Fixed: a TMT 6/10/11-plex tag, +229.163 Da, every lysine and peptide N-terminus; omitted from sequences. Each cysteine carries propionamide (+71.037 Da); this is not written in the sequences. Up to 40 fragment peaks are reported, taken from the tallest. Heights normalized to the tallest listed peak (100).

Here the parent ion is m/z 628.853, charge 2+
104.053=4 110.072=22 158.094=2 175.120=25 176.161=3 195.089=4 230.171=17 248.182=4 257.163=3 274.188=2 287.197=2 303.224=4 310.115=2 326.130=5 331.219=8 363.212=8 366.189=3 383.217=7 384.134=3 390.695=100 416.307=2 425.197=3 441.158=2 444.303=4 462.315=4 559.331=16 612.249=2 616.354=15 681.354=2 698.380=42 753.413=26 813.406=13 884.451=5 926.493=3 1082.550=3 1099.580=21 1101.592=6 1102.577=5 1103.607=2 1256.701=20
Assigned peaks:
175.120	y1
274.188	y2
698.380	y6
813.406	y7
926.493	y8
331.219	b1
444.303	b2
559.331	b3
616.354	b4
753.413	b5
884.451	b6
158.094	y1-NH3
257.163	y2-NH3
681.354	y6-NH3
303.224	a1
416.307	a2
1256.701	p
195.089	GH internal
310.115	DGH internal
326.130	GHM internal
425.197	GHMV internal
441.158	DGHM internal
104.053	Imm-M
110.072	Imm-H
230.171	cleaved tag
Interpretation: TLDGHMVVR (prob. 0.99)
PTMs: only the fixed ones
Elemental formula: C51[13C]4H94N15[15N]O15S
Theoretical neutral mass: 1255.6910 Da
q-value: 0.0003
Observed mass: 1255.691 Da

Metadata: The sample comes from Mus musculus. The sample: material: brain myelin; mixed conditions: wild type and FA2H knockout at 6, 13 and 17 months. The proteins had been digested by trypsin. These spectra were measured on LTQ Orbitrap Velos. Peaks come from MaxQuant's processed lists, in which most multiply charged fragments are given as 1+.